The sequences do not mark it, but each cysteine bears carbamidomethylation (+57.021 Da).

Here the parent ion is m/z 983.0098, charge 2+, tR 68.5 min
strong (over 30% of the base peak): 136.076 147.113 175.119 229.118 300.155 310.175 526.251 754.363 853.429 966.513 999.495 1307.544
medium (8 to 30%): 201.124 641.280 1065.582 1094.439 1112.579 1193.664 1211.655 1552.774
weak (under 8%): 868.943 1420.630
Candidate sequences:
1. IDALN(deam)EN(deam)KVLVLDTDYK | 0.95
PTMs: deamidation on N5 and deamidation on N7 | Monoisotopic mass: 1963.9990 Da | Precursor error: +3.1 ppm | Organism: Bos taurus | Observed mass: 1964.005 Da | Residues whose order the peaks leave open: I1-D2, N5-N7, T14-D15
Peaks accounted for:
310.175 → y2
300.155 → b3
966.513 → y8
229.118 → b2
754.363 → y6
136.076 → Y immonium
999.495 → b9
526.251 → y4
853.429 → y7
147.113 → y1
641.280 → y5
1552.774 → y13
1065.582 → y9
1211.655 → b11
201.124 → a2
1193.664 → y10
1112.579 → b10
868.943 → y15^2

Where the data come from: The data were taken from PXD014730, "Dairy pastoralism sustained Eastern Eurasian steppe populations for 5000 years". The sample was prepared from Homo sapiens. The sample: material: dental calculus; extract: demineralized, SP3 protein extraction. The proteins had been digested by trypsin. The spectra were recorded on Q Exactive.